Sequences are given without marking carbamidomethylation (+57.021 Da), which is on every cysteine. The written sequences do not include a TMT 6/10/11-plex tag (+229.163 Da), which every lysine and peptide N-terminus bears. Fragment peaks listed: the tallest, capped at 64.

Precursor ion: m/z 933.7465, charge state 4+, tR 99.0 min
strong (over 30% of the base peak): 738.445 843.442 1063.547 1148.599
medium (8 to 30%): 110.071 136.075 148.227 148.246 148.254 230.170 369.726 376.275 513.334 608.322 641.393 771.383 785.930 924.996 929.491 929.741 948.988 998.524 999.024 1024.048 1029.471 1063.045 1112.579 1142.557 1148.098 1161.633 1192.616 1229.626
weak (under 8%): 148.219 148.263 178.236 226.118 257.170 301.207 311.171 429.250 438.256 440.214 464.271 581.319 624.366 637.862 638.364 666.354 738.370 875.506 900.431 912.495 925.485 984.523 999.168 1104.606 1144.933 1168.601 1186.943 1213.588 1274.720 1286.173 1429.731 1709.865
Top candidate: AYGSYEELAKDPNVEVAYIGTQHPQHK
Estimated confidence: 99%
Modified residues: only the fixed ones | Monoisotopic mass: 3730.9564 Da | Explained intensity: 84% | Bond coverage: 23 of 26 | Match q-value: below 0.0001 | Protein: Trans-1,2-dihydrobenzene-1,2-diol dehydrogenase (BAX, A0ABI7Y9R1) | Protein positions: 54-80 | Taxon: Felis catus | Observed mass: 3730.957 Da
Annotation: 376.275 y1 | 513.334 y2 | 257.170 y2++ | 641.393 y3 | 738.445 y4 | 369.726 y4++ | 875.506 y5 | 438.256 y5++ | 1104.606 y7 | 1161.633 y8 | 581.319 y8++ | 1274.720 y9 | 637.862 y9++ | 1024.048 y16++ | 301.207 b1 | 464.271 b2 | 608.322 b4 | 771.383 b5 | 900.431 b6 | 1029.471 b7 | 1142.557 b8 | 1213.588 b9 | 785.930 b10++ | 843.442 b11++ | 948.988 b13++ | 998.524 b14++ | 1063.045 b15++ | 1112.579 b16++ | 1148.098 b17++ | 1229.626 b18++ | 1286.173 b19++ | 624.366 y3-NH3 | 929.491 precursor-NH3++++ | 226.118 int(PQ) | 311.171 int(PNV) | 440.214 int(PNVE) | 110.071 imm H | 136.075 imm Y | 230.170 cleaved tag | 638.364 y9++ 13C | 929.741 precursor-NH3++++ 13C | 999.024 b14++ 13C | 1063.547 b15++ 13C | 1148.599 b17++ 13C

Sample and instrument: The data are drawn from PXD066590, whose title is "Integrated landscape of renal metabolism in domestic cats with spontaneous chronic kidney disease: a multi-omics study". Derived from Felis catus. Recorded for this sample: material: kidney medulla. Cleaved with trypsin. Acquired on Orbitrap Fusion Lumos.